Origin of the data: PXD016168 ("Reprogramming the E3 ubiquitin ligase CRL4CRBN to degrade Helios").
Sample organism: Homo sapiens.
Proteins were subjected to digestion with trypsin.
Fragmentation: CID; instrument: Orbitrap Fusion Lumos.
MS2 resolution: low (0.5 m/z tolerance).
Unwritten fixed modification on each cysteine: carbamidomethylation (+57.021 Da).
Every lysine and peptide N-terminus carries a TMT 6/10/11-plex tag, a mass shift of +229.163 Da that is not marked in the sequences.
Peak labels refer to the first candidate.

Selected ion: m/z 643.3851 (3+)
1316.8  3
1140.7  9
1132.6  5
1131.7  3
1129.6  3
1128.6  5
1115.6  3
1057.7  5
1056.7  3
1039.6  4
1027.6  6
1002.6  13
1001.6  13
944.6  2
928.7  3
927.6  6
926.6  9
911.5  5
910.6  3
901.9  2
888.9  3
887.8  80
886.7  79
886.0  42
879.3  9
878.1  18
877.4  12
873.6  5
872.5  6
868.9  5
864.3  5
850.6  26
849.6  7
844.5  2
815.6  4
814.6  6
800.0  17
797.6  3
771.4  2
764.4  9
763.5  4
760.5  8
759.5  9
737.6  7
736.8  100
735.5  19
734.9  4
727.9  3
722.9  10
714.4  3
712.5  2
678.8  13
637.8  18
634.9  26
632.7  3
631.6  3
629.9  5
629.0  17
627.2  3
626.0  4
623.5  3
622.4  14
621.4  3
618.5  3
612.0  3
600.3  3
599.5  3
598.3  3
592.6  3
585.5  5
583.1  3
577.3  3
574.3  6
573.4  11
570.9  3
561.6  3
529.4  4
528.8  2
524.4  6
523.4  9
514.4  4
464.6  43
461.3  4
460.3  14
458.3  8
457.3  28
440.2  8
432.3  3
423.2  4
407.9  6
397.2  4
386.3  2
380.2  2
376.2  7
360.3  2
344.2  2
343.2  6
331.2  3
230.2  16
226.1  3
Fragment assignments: 360.3 = y3 +QGR, 457.3 = y4 +P, 814.6 = y5 +K, 464.6 = y6++ +L, 1056.7 = y7 +E, 585.5 = y8++ +L, 678.8 = y9++ +W, 331.2 = b1 +T, 460.3 = b2 +E, 573.4 = b3 +I, 759.5 = b4 +W, 872.5 = b5 +L, 1001.6 = b6 +E, 736.8 = b8++ +LK, 877.4 = b11++ +PQG, 343.2 = y3-NH3, 440.2 = y4-NH3, 432.3 = a2, 458.3 = y4 isotope, 461.3 = b2 isotope
Proposed sequence: TEIWLELKPQGR (high)
Modified residues: only the fixed ones
Formula: C83[13C]8H148N20[15N]2O23
Explained intensity: 31%
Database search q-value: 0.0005
From protein: Protein kinase C theta type (PRKCQ, Q04759)
Protein positions: 103-114
Protein's organism: Homo sapiens
Residues the ladder does not order: Q10-G11